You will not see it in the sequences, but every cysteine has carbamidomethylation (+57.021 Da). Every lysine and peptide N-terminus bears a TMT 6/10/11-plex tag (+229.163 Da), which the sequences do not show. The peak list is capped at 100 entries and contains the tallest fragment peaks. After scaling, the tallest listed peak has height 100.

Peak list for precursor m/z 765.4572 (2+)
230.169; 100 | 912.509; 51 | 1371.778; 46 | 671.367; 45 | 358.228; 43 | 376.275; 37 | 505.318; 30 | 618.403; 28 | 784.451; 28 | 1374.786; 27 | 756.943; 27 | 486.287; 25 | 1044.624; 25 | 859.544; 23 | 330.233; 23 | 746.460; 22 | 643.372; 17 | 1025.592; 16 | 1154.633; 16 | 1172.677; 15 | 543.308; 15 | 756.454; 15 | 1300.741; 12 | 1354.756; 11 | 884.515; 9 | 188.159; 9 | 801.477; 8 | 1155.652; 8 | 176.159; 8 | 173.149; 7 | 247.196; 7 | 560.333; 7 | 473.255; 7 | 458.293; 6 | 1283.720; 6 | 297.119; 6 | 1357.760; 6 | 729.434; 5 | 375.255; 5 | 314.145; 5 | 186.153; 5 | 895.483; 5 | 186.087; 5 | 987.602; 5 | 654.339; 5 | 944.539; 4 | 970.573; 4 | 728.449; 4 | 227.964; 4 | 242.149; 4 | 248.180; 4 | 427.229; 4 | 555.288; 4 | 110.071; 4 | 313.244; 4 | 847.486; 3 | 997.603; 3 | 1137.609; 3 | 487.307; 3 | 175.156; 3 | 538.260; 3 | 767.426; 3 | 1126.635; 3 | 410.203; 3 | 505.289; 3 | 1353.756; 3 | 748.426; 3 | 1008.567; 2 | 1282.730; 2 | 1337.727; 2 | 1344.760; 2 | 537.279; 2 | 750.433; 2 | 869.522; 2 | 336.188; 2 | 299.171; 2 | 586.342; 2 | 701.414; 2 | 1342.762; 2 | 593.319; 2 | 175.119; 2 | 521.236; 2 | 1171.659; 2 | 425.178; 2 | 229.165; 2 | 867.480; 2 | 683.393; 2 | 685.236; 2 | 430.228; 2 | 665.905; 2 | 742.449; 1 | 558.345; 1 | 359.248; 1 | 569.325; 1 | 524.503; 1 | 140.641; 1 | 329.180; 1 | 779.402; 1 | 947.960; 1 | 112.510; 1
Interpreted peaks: 186.09 -> internal QG; 230.17 -> tag ion; 242.15 -> internal QL; 299.17 -> internal GQL; 314.15 -> internal QGQ; 330.23 -> a1; 358.23 -> b1; 359.25 -> y1-17; 376.28 -> y1; 427.23 -> internal QGQL; 458.29 -> a2; 486.29 -> b2; 487.31 -> y2-18; 505.32 -> y2; 543.31 -> b3; 618.40 -> y3; 643.37 -> a4; 654.34 -> b4-17; 671.37 -> b4; 728.45 -> y4-18; 729.43 -> y4-17; 746.46 -> y4; 756.45 -> parent-18^2+; 756.94 -> parent-17^2+; 767.43 -> b5-17; 784.45 -> b5; 859.54 -> y5; 884.52 -> a6; 895.48 -> b6-17; 912.51 -> b6; 970.57 -> y6-17; 987.60 -> y6; 997.60 -> a7; 1008.57 -> b7-17; 1025.59 -> b7; 1044.62 -> y7; 1126.64 -> a8; 1137.61 -> b8-17; 1154.63 -> b8; 1155.65 -> y8-17; 1172.68 -> y8
Putative peptide: QQGQLQIEK (99%)
Modifications: only the fixed ones
Formula: C61[13C]8H118N16[15N]2O20
Theoretical neutral mass: 1528.8979 Da
Precursor mass error: +1.3 ppm
Bond coverage: 8 of 8
Source protein: Short stop, isoform H (shot, A1Z9J3)
Residues: 886-894
Taxon: Drosophila melanogaster
Neutral mass: 1528.900 Da
Stretches of unproven order: none

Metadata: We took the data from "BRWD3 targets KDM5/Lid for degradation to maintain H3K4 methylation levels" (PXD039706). The sample was taken from Drosophila melanogaster. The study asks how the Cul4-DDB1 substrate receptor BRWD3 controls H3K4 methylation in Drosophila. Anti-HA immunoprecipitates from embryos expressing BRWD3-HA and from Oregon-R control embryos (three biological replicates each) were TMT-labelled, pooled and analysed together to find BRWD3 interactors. Conditions of this sample: material: embryos; time: 18-24 h after egg laying; extract: anti-HA immunoprecipitation; mixed conditions: BRWD3-HA IP and Oregon-R control IP, 3 replicates each. Digestion of the proteins employed trypsin. Fragmentation was carried out by HCD, with Orbitrap Fusion as the instrument.